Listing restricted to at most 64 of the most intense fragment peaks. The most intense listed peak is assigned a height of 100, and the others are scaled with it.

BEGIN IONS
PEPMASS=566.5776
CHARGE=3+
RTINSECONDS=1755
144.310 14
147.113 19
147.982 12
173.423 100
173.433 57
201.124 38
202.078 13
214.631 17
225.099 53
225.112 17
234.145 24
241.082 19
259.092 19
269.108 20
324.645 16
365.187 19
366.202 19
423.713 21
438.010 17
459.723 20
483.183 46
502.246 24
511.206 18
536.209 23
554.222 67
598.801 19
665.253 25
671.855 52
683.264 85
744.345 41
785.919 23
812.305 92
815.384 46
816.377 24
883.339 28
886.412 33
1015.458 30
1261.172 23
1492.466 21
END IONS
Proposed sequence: HSEEAEEAANQHMSK (99%)
Modifications: none
Molecular formula: C67H104N22O28S
Matched intensity: 58%
Cleavages seen: 11 of 14
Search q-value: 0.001
Measured neutral mass: 1696.711 Da
Order not fixed by the main ion series: H1-S2, N10-Q11
Peak annotations: y1 (147.113); b2 (225.099); y2 (234.145); internal EE-H2O (241.082); internal EE (259.092); internal HM (269.108); y3 (365.187); b4 (483.183); y4 (502.246); internal NQHM (511.206); b5-H2O (536.209); b5 (554.222); b6-H2O (665.253); b6 (683.264); y6 (744.345); b7 (812.305); y7 (815.384); b8 (883.339); y8 (886.412); y9 (1015.458)

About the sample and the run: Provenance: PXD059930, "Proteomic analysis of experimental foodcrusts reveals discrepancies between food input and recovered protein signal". Proteins were proteolysed with trypsin. MS/MS on Orbitrap Fusion, fragmentation by HCD.